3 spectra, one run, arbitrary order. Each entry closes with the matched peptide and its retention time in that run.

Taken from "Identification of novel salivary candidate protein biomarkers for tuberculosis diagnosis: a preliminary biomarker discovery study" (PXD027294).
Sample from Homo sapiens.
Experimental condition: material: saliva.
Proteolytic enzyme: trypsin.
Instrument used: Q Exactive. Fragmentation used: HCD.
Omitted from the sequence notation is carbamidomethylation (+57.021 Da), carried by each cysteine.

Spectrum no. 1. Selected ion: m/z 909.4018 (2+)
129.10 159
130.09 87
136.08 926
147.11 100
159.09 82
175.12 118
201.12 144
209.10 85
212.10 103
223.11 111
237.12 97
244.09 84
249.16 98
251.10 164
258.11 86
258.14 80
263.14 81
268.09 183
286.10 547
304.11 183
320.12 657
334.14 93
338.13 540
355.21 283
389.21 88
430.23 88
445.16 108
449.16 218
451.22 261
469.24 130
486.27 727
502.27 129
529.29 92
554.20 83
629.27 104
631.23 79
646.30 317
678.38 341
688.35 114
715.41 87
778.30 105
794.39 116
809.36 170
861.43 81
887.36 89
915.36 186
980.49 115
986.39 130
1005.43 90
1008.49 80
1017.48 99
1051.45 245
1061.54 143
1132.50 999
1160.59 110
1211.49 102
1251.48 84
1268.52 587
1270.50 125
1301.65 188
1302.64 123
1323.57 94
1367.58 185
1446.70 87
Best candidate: SSYLVGCGNAYCPNQK
Est. probability: 99%
Assignments: 136.08: Imm-Y, 486.27: y4, 320.12: b3-18, 1268.52: y11, 338.13: b3, 646.30: y5, 451.22: b4, 1051.45: y9, 1367.58: y12, 809.36: y6, 251.10: int. SY, 129.10: y1-18, 469.24: y4-17, 223.11: int. SY-28, 629.27: y5-17, 212.10: int. PN, 1211.49: y10, 147.11: y1, 389.21: y3, 130.09: y1-17, 1251.48: y11-17, 258.14: y2-17
Retention time: 34.1 min

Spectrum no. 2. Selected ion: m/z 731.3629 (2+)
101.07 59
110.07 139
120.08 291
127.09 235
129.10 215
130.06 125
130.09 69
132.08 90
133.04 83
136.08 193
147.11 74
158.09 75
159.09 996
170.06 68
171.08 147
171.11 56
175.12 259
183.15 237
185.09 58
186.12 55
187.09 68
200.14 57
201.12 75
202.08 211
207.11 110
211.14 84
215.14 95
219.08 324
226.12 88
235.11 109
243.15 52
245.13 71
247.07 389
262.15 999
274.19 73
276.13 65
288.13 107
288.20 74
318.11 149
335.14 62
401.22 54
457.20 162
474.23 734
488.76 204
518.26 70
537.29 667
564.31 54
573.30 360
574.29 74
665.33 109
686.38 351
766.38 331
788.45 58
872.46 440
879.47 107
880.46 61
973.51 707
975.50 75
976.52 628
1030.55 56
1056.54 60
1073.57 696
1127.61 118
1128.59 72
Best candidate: DMAK(carb)TWLVPDSR
Est. probability: 90%
Assignments: 262.15: y2, 159.09: Imm-W, 474.23: y4, 973.51: y8, 872.46: y7, 247.07: b2, 573.30: y5, 686.38: y6, 219.08: a2, 175.12: y1, 457.20: y4-17, 318.11: b3, 665.33: y11-17(2+), 288.13: int. TW, 158.09: y1-17, 245.13: y2-17, 401.22: int. TWL, 243.15: int. AK(carb)
Retention time: 59.3 min

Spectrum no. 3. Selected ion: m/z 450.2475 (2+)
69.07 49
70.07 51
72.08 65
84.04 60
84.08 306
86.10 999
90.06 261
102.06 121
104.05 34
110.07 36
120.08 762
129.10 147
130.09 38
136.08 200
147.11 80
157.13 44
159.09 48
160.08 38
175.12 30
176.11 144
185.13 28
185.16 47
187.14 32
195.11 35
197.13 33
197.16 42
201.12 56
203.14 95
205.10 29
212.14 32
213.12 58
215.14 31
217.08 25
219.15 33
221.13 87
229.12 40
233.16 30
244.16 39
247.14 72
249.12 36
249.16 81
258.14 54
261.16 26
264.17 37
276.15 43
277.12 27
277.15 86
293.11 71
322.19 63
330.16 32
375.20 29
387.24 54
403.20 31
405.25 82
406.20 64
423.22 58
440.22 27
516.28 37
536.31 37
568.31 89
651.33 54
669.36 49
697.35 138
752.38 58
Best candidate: KYLYEIA
Est. probability: 90%
Assignments: 86.10: Imm-L/I, 84.08: Imm-K-17, 90.06: y1, 136.08: Imm-Y, 697.35: b5, 102.06: Imm-E, 203.14: y2, 568.31: b4, 405.25: b3, 406.20: int. LYE, 84.04: Imm-E-18, 387.24: b3-18, 669.36: a5, 264.17: a2, 185.13: y2-18, 440.22: int. YLY
Retention time: 42.4 min